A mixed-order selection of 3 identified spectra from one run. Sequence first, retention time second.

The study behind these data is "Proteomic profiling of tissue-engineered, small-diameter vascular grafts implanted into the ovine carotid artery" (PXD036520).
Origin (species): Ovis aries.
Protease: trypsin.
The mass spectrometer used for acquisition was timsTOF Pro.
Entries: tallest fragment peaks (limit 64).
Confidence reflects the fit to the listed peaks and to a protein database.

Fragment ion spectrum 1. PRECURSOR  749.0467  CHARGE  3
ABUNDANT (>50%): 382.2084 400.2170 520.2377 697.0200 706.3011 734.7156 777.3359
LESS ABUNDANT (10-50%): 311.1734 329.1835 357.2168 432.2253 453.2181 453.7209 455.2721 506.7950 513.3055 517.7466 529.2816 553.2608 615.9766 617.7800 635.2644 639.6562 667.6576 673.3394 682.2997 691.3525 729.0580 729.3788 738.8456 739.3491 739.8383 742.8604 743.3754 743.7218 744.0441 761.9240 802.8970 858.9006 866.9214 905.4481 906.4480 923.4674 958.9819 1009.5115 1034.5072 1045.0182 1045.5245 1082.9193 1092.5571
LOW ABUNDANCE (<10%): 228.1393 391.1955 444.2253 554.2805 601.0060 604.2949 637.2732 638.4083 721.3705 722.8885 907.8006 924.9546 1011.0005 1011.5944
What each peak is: b4-H2O (382.21), y7 (777.34), y4 (520.24), y6 (706.30), y19+++ (697.02), b4 (400.22), y18+++ (673.34), y10++ (553.26), y16++ (923.47), y19++ isotope (1045.52), y14++ (802.90), y5 (635.26), y18++ (1009.51), y17++ (958.98), y17+++ (639.66), b3-H2O (311.17), y11++ (617.78), prec-NH3+++ (743.38), y15++ (866.92), b5 (513.31), y19++ (1045.02), y9++ (517.75), b3 (329.18), y8++ (453.22), y13++ (738.85), y12++ (682.30), internal ATAL (357.22), y8 (905.45), b14-NH3++ (761.92), b9 (1011.59), y3 (391.20)
Possible peptides:
- (+43.01)-LATALQKLEEAEKAADESER - 85%
Recorded at 47.2 min

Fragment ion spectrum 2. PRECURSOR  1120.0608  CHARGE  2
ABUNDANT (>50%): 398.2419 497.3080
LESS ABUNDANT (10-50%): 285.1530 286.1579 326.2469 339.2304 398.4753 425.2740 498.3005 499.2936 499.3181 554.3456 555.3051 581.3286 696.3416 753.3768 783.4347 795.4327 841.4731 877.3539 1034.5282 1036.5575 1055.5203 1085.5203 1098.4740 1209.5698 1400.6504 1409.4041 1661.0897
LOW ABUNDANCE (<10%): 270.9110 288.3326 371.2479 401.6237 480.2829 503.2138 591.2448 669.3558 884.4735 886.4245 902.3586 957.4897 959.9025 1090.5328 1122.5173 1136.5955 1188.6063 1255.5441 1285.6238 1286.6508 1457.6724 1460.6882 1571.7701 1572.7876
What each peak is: b4 (497.31), b3 (398.24), y5 (581.33), y12 (1400.65), b2 (285.15), y9 (1085.52), b10 (1055.52), y19++ (1034.53), y11 (1285.62), b11-H2O (1136.60), y13 (1457.67), b6 (669.36), y4 (480.28)
Possible peptides:
- (+43.01)-QILVGDIGDTVEDPYTSFVK - 90%
Recorded at 51.2 min

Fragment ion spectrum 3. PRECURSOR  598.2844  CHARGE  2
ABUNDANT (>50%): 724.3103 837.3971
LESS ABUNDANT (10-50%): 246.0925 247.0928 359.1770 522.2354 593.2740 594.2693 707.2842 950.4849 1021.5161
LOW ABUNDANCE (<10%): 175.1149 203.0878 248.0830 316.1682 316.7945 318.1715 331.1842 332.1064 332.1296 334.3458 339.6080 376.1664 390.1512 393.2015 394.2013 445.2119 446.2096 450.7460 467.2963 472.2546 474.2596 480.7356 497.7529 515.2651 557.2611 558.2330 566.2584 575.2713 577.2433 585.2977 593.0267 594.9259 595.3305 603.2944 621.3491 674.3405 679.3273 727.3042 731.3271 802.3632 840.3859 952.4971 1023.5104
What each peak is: y6 (724.31), y7 (837.40), y4 (522.24), y5 (593.27), b2 (246.09), y9 (1021.52), y6-NH3 (707.28), b3 (359.18), y8 (950.48), a3 (331.18), internal LMAE (445.21), internal MAE (332.13), internal LMA (316.17), b4 (472.25), b5-H2O (585.30), y3-NH3 (376.17), b5 (603.29), y5-H2O (575.27), b6 (674.34)
Possible peptides:
- (+43.01)-MALLMAEMSR - 85%
Recorded at 51.9 min